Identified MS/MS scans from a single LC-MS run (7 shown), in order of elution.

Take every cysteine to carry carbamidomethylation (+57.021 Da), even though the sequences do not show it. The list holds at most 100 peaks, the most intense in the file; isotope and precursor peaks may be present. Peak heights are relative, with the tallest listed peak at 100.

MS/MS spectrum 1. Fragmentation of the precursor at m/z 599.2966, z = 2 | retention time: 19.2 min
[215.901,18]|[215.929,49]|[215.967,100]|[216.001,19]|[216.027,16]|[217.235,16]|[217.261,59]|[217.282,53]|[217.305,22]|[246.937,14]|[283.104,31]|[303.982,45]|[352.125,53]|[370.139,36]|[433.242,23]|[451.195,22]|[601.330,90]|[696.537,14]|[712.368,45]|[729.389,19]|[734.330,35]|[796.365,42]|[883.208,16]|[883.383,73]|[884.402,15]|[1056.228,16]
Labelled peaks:
m/z 433.242: y4+
m/z 601.330: y6+
m/z 729.389: y7+
m/z 283.104: b3+
m/z 370.139: b4+
m/z 712.368: y7-NH3+
m/z 352.125: b4-H2O+
m/z 451.195: b5-H2O+
Sequence: [Gln->pyro-Glu]-QGNSVQPAAQSK (confidence 0.90)

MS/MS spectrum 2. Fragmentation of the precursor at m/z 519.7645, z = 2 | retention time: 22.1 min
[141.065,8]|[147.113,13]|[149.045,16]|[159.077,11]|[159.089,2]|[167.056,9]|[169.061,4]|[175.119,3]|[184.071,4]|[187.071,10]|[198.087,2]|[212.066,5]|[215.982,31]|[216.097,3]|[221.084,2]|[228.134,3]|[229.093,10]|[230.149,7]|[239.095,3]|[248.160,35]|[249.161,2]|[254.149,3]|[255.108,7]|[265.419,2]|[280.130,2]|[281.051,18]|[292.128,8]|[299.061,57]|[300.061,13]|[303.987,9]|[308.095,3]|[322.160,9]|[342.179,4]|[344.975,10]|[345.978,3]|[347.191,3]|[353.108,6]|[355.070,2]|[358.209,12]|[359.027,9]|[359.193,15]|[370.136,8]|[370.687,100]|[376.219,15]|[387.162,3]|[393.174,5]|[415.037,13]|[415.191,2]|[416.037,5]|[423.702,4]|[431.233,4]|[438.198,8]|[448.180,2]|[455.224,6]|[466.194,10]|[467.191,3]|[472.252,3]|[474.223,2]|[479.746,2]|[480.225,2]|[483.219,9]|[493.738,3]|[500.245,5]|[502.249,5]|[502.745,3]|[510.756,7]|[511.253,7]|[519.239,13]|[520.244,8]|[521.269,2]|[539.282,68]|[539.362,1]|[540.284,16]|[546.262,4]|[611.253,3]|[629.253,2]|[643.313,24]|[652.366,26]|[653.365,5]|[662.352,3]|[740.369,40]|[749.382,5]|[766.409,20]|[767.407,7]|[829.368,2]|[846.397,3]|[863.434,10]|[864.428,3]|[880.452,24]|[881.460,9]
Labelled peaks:
m/z 147.113: y1+
m/z 248.160: y2+
m/z 376.219: y3+
m/z 539.282: y4+
m/z 652.366: y5+
m/z 766.409: y6+
m/z 880.452: y7+
m/z 159.077: b2+
m/z 387.162: b4+
m/z 500.245: b5+
m/z 230.149: y2-H2O+
m/z 358.209: y3-H2O+
m/z 359.193: y3-NH3+
m/z 521.269: y4-H2O+
m/z 749.382: y6-NH3+
m/z 863.434: y7-NH3+
m/z 141.065: b2-H2O+
m/z 255.108: b3-H2O+
m/z 370.136: b4-NH3+
m/z 483.219: b5-NH3+
m/z 472.252: a5+
m/z 510.756: precursor-H2O++
m/z 342.179: int(NNL)
m/z 393.174: int(YQT)
m/z 249.161: y2+ iso1
m/z 511.253: precursor-H2O++ iso1
m/z 540.284: y4+ iso1
m/z 653.365: y5+ iso1
m/z 767.407: y6+ iso1
m/z 881.460: y7+ iso1
Sequence: GTNNLYQTK (confidence 0.99)
Probable second peptide in the scan: EGIPPDQQR [z=2] - y1+ 175.119, b2+ 187.071, y3+ 431.233, y4+ 546.262, y5+ 643.313, y6+ 740.369

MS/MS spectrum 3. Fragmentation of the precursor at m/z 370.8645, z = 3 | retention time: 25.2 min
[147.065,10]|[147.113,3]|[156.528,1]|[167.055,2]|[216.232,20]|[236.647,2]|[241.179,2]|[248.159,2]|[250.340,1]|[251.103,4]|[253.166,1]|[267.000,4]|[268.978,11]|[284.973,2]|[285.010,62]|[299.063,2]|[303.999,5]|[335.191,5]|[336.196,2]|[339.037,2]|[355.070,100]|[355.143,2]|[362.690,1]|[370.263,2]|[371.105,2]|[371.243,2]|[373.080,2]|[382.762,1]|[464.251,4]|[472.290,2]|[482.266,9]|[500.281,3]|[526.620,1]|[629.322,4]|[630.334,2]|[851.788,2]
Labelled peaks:
m/z 147.113: y1+
m/z 248.159: y2+
m/z 335.191: y3+
m/z 482.266: y4+
m/z 500.281: b4+
m/z 629.322: b5+
m/z 464.251: y4-H2O+
m/z 253.166: b2-NH3+
m/z 336.196: y3+ iso1
Sequence: LRETEFSTK (confidence 0.90)

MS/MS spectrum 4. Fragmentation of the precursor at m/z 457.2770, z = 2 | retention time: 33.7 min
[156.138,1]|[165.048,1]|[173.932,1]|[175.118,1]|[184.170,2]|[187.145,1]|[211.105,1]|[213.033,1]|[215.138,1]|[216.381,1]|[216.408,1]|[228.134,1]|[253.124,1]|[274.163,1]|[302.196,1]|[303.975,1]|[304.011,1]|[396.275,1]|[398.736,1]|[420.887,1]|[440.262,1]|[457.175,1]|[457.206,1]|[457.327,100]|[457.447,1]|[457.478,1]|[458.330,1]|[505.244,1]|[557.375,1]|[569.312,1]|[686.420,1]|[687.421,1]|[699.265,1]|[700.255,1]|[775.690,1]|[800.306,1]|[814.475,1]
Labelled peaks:
m/z 175.118: y1+
m/z 557.375: y5+
m/z 686.420: y6+
m/z 814.475: y7+
m/z 228.134: b2+
m/z 398.736: y7-H2O++
m/z 211.105: b2-NH3+
m/z 687.421: y6+ iso1
Sequence: VQEVLGLR (confidence 0.95)

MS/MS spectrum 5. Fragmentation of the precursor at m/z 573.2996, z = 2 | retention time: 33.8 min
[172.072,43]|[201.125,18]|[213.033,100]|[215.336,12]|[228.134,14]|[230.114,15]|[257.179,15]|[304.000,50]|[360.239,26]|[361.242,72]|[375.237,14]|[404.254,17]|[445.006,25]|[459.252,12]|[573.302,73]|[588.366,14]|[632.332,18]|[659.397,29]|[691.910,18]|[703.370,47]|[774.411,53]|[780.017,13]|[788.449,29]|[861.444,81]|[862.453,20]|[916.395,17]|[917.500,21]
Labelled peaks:
m/z 375.237: y3+
m/z 632.332: y5+
m/z 703.370: y6+
m/z 774.411: y7+
m/z 861.444: y8+
m/z 172.072: b2+
m/z 573.302: precursor++
m/z 230.114: int(SAA)
m/z 862.453: y8+ iso1
Sequence: GNLSAAEQLSR (confidence 0.99)

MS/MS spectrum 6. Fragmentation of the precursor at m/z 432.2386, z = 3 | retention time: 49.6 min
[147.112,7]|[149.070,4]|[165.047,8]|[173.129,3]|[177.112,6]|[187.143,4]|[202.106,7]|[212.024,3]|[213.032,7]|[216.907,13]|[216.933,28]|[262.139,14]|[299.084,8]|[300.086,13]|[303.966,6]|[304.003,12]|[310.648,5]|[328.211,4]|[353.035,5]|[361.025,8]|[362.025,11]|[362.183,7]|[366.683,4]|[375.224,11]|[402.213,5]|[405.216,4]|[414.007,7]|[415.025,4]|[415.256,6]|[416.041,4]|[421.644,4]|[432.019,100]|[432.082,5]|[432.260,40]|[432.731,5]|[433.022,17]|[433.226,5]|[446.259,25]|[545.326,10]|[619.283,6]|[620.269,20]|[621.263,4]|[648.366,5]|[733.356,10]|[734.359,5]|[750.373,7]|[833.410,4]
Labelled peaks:
m/z 147.112: y1+
m/z 262.139: y2+
m/z 375.224: y3+
m/z 446.259: y4+
m/z 545.326: y5+
m/z 750.373: b6+
m/z 362.183: b3-NH3+
m/z 619.283: b5-H2O+
m/z 620.269: b5-NH3+
m/z 733.356: b6-NH3+
m/z 366.683: b6-H2O++
m/z 734.359: b6-NH3+ iso1
Sequence: QLHEELVALDK (confidence 0.99)

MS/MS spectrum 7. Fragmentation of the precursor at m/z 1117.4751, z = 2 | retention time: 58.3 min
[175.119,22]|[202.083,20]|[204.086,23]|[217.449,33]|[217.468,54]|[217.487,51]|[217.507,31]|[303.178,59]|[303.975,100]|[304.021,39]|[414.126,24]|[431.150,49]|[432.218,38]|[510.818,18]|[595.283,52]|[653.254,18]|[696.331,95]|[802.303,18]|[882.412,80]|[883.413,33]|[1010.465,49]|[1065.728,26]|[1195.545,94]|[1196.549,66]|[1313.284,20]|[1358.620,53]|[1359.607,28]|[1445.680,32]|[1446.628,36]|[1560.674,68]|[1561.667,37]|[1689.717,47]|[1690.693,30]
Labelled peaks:
m/z 175.119: y1+
m/z 303.178: y2+
m/z 432.218: y3+
m/z 595.283: y4+
m/z 696.331: y5+
m/z 882.412: y6+
m/z 1010.465: y7+
m/z 1195.545: y9+
m/z 1358.620: y10+
m/z 1560.674: y12+
m/z 1689.717: y13+
m/z 202.083: b2+
m/z 431.150: b4+
m/z 414.126: b4-NH3+
m/z 883.413: y6+ iso1
m/z 1196.549: y9+ iso1
m/z 1561.667: y12+ iso1
Sequence: SNNDLEDSYGQQWTYEQR picked at isotope +1 (confidence 0.90)

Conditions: Organism(s): Danio rerio. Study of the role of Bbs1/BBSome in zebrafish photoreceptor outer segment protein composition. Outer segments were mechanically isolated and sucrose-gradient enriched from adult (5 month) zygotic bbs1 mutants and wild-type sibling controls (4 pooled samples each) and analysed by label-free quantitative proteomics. Conditions of this sample: material: photoreceptor outer segments (retina); genotype: wild type sibling; time: adult, 5 months; extract: sucrose gradient enriched outer segments. Digestion protease: trypsin. The spectra come from Q Exactive HF, and fragmentation was by HCD.